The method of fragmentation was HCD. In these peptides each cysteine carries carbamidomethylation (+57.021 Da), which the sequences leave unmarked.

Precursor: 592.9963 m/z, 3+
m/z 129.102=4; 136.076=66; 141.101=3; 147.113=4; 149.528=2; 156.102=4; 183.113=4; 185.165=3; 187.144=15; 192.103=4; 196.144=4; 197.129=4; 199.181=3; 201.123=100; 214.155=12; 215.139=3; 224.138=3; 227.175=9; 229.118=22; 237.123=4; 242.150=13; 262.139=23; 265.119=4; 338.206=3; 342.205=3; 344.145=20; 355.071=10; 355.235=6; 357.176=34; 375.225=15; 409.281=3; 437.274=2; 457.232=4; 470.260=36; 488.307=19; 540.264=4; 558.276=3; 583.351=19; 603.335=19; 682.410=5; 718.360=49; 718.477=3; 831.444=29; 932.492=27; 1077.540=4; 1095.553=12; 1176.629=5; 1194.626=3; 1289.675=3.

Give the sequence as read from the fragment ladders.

Precursor m/z 592.9963, charge 3+, neutral mass 1775.967 Da.

From a start of water plus a proton (19.018), the y ions read from the C-terminal end:
y1 147.113: +128.095 = K
y2 262.139: +115.026 = D
y3 375.225: +113.086 = L/I
y4 488.307: +113.082 = L/I
y5 603.335: +115.028 = D
y6 718.360: +115.025 = D
y7 831.444: +113.084 = L/I
y8 932.492: +101.048 = T
y9 1095.553: +163.061 = Y
y10 1194.626: +99.073 = V
Going from the last y ion to the whole peptide (MH+): 582.35 = a gap (residues unknown)

In the b series, reading runs from the N-terminus and begins at a proton (1.007):
b2 229.118: +228.111 = a gap that fits D + L/I, or E + V, or M + P (order open)
b3 357.176: +128.058 = Q
b4 470.260: +113.084 = L/I
b6 682.410: +212.150 = a gap that fits L/I + V (order open)

The complement of y 1194.626 lies 113.10 from b 470.260: L/I

Putting the steps together: [228.111]QLLVYTLDDLLDK. This is not a full sequence. L = Leu or Ile.

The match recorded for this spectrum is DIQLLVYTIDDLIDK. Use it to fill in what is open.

228.111: DI, 228.111 by calculation
Calculated mass 1775.956 Da; observed 1775.967 Da.

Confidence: firm
Explained peaks:
129.10  y1-H2O
136.08  imm(Y)
147.11  y1
187.14  internal-TI-CO
197.13  internal-TI-H2O
199.18  internal-LL-CO
201.12  a2
214.16  internal-IQ-CO
215.14  internal-TI
227.18  internal-LL
229.12  b2
237.12  internal-YT-CO
242.15  internal-IQ
262.14  y2
265.12  internal-YT
342.21  internal-DLI
344.15  internal-IDD
355.24  internal-IQL
357.18  b3
375.23  y3
457.23  internal-IDDL
470.26  b4
488.31  y4
603.34  y5
682.41  b6
718.36  y6
831.44  y7
932.49  y8
1077.54  y9-H2O
1095.55  y9
1194.63  y10